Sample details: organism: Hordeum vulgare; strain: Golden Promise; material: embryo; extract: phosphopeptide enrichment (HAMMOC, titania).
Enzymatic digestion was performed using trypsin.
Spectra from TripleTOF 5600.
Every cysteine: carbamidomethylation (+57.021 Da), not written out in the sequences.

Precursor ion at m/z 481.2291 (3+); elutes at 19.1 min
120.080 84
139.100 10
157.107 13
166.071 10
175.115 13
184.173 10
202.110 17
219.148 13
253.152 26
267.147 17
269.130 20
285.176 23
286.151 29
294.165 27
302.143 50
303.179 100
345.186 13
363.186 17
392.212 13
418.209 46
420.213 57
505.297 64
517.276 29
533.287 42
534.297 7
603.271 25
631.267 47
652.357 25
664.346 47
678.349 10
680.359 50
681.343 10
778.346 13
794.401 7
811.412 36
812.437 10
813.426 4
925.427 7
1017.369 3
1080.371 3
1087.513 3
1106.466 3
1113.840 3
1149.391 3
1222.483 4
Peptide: RHS(ph)GIFFVDQR
How sure: 0.99
Modified residues: phosphorylation on S3
Chemical formula: C61H93N20O19P
Theoretical neutral mass: 1440.6663 Da
Precursor mass error: -0.6 ppm
Intensity explained: 58%
Cleavages seen: 6 of 10
Neutral mass: 1440.665 Da
Order taken from the database: R1-H2, S3-I5, Q10-R11
Marked peaks:
mz,ion
303.179,y2
418.209,y3
517.276,y4
664.346,y5
811.412,y6
294.165,b2
631.267,b5
778.346,b6
925.427,b7
286.151,y2-NH3
794.401,y6-NH3
363.186,b3-H3PO4
420.213,b4-H3PO4
267.147,b5-H3PO4 2+
680.359,b6-H3PO4
120.080,Imm-F